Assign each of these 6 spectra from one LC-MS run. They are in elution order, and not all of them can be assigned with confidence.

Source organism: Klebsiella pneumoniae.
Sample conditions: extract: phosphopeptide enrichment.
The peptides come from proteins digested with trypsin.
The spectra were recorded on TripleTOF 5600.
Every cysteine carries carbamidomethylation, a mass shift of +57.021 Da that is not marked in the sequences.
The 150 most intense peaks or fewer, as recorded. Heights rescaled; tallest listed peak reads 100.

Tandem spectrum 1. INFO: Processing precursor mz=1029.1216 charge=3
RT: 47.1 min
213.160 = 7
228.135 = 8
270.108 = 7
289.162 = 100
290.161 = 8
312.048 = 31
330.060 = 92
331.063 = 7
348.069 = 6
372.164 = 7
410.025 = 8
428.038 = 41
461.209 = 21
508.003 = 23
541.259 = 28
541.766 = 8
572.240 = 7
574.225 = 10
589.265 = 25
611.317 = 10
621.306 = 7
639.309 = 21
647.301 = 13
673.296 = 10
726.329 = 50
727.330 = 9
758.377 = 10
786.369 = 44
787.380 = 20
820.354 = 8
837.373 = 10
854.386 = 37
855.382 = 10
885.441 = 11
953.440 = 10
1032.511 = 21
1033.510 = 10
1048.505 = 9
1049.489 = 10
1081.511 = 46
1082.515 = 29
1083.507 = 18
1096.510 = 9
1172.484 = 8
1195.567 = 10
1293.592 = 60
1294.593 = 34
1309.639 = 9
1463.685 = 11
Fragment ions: 289.162 [y2] | 1293.592 [y12] | 726.329 [y6] | 1081.511 [y10] | 786.369 [b7] | 854.386 [y7] | 1294.593 [y12 isotope] | 1082.515 [y10 isotope] | 541.259 [y10^2] | 589.265 [y5] | 461.209 [y4] | 639.309 [b6] | 1032.511 [b9] | 647.301 [y12^2] | 885.441 [b8] | 1463.685 [y14-H3PO4] | 1195.567 [b10] | 1033.510 [b9 isotope] | 758.377 [a7] | 611.317 [a6] | 855.382 [y7 isotope] | 953.440 [y8] | 837.373 [y7-NH3] | 727.330 [y6 isotope] | 1309.639 [b11] | 228.135 [internal VQ] | 621.306 [b6-H2O] | 572.240 [y5-NH3] | 372.164 [internal SHF] | 270.108 [internal PDG] | 213.160 [b2]
Interpretation: VLSDSHFVFYNNTTS[Phospho]PDGAVQHQGDNR
Conf.: 80%
Next best: VLSDSHFVFYNNT[Phospho]TSPDGAVQHQGDNR (10%); VLSDSHFVFYNNTT[Phospho]SPDGAVQHQGDNR (5%)
Species: Klebsiella pneumoniae

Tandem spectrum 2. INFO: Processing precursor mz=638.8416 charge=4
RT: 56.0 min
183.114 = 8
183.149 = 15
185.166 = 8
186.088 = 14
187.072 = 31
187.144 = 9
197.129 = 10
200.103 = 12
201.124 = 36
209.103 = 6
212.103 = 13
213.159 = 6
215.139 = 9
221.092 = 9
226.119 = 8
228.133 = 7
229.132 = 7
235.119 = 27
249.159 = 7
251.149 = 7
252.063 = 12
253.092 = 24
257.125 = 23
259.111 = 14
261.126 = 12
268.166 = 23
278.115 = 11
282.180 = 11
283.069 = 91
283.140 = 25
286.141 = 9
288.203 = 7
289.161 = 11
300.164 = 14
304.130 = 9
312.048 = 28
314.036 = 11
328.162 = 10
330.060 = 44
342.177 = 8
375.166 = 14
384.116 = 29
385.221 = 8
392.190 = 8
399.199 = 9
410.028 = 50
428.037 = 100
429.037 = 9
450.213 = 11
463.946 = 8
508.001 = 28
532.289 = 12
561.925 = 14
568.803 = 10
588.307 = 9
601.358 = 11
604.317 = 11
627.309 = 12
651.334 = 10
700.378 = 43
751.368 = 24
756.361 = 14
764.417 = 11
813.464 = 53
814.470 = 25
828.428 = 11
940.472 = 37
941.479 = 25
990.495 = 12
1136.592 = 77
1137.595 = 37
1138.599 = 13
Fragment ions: 1136.592 [y10] | 813.464 [b8] | 700.378 [b7] | 1137.595 [y10 isotope] | 940.472 [y8] | 814.470 [b8 isotope] | 941.479 [y8 isotope] | 257.125 [b3] | 268.166 [internal APV] | 756.361 [y6] | 186.088 [internal GGA] | 1138.599 [y10 2nd isotope] | 532.289 [b5] | 200.103 [y3^2] | 627.309 [y5] | 764.417 [b23^3] | 278.115 [internal YGG] | 282.180 [internal PAI] | 604.317 [y11^2] | 568.803 [y10^2] | 399.199 [y3] | 385.221 [b4] | 342.177 [b7-NH3^2] | 229.132 [a3]
Interpretation: AANKFPAIIYGGAAAPVAIELDHDK
Conf.: 99%
Next best: n/a
Molecular formula: C117H182N30O34 | Error: -2.4 ppm | Bond coverage: 12 of 24 | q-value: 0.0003 | Species: Klebsiella pneumoniae | Stretches of unproven order: A1-N3, P6-A7, I9-A14, P16-V17, A18-I19, L21-D22, D24-K25

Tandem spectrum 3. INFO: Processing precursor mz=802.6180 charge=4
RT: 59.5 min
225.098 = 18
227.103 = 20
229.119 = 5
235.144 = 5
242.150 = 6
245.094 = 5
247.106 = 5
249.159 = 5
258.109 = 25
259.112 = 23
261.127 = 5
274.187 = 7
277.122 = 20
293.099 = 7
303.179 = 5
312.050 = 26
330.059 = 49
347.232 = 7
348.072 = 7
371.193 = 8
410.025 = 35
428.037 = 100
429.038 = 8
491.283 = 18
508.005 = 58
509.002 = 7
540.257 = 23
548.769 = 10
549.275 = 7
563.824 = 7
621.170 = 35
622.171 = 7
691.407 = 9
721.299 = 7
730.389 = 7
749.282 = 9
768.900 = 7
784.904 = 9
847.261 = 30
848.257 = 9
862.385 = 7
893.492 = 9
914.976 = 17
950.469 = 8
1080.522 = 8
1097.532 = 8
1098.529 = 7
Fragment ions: 621.170 [b5] | 847.261 [b7] | 225.098 [b2] | 491.283 [y5] | 691.407 [y7] | 749.282 [b7-H3PO4] | 848.257 [b7 isotope] | 893.492 [y9] | 784.904 [y15-NH3^2] | 371.193 [internal ELQ] | 862.385 [b8-H3PO4] | 622.171 [b5 isotope] | 347.232 [y3]
Interpretation: SHS[Phospho]NDPELQEYLEQLGEHQTTSIGSSLK
Conf.: 80%
Next best: S[Phospho]HSNDPELQEYLEQLGEHQTTSIGSSLK (5%)
Species: Klebsiella pneumoniae

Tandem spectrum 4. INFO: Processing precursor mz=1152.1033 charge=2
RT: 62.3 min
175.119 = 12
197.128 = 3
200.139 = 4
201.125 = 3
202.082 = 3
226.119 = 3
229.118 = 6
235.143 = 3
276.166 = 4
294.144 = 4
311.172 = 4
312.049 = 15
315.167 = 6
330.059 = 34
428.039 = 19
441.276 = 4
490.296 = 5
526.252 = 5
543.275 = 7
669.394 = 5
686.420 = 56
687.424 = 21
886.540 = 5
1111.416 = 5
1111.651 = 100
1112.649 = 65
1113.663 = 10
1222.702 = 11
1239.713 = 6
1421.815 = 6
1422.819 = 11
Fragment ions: 1111.651 [y11] | 1112.649 [y11 isotope] | 686.420 [y6] | 687.424 [y6 isotope] | 175.119 [y1] | 1222.702 [y12-NH3] | 1422.819 [y14-H3PO4 isotope] | 543.275 [b5] | 1421.815 [y14-H3PO4] | 315.167 [internal ISN] | 1239.713 [y12] | 229.118 [b2] | 669.394 [y6-NH3] | 490.296 [y4] | 886.540 [y8] | 526.252 [b5-NH3] | 276.166 [y2] | 226.119 [internal QP] | 201.125 [a2] | 202.082 [internal SN] | 197.128 [internal VP]
Interpretation: IDISNLQS[Phospho]LQPGATVPVTLTR
Conf.: 99%
Next best: n/a
Molecular formula: C97H168N27O35P | Error: -0.6 ppm | Bond coverage: 9 of 20 | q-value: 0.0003 | Stretches of unproven order: I1-D2, I3-N5, L6-L9, P11-A13, T14-V15, P16-V17, T18-L19

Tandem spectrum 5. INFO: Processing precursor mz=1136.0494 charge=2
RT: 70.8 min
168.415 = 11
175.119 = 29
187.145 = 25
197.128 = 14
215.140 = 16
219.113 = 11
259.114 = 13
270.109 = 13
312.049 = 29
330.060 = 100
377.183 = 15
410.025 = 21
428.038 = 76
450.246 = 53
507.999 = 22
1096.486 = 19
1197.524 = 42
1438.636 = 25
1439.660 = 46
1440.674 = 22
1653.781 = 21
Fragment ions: 450.246 [y3] | 1197.524 [y9] | 175.119 [y1] | 1438.636 [y11] | 1096.486 [y8] | 219.113 [b2]
Interpretation: FAGETLTLLQTWSEEDFQR
Conf.: 90%
Next best: n/a
Molecular formula: C102H151N25O34 | Error: -0.6 ppm | Bond coverage: 6 of 18 | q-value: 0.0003 | Species: Klebsiella pneumoniae | Stretches of unproven order: F1-A2, G3-L8, L9-Q10, W12-D16, F17-Q18

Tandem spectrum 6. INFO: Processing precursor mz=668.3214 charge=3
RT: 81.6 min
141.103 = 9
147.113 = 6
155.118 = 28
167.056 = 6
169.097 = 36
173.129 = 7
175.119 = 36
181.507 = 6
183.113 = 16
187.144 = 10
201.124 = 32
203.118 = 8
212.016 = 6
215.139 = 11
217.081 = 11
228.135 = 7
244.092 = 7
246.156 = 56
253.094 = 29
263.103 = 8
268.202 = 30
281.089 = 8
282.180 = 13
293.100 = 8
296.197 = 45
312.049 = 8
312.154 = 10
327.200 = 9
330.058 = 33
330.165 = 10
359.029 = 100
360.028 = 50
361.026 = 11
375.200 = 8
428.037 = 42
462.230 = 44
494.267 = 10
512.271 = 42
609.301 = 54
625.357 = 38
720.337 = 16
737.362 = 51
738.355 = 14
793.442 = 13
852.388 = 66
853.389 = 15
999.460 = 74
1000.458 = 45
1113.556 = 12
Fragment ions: 999.460 [y8] | 852.388 [y7] | 246.156 [y2] | 609.301 [y5] | 737.362 [y6] | 1000.458 [y8 isotope] | 296.197 [b3-H3PO4] | 462.230 [y4] | 512.271 [b5-H3PO4] | 625.357 [b6-H3PO4] | 175.119 [y1] | 169.097 [internal PA] | 253.094 [a2] | 183.113 [b2-H3PO4] | 720.337 [y6-NH3] | 853.389 [y7 isotope] | 793.442 [b8-H3PO4] | 282.180 [internal LPA] | 217.081 [internal TD] | 215.139 [internal IT] | 187.144 [internal IT-CO] | 312.154 [internal ITD-H2O] | 330.165 [internal ITD] | 141.103 [internal PA-CO] | 263.103 [internal FD] | 375.200 [y3] | 281.089 [b2] | 244.092 [internal DQ]
Interpretation: S[Phospho]LITDLPAIFDQFSEAR
Conf.: 80%
Next best: SLIT[Phospho]DLPAIFDQFSEAR (15%)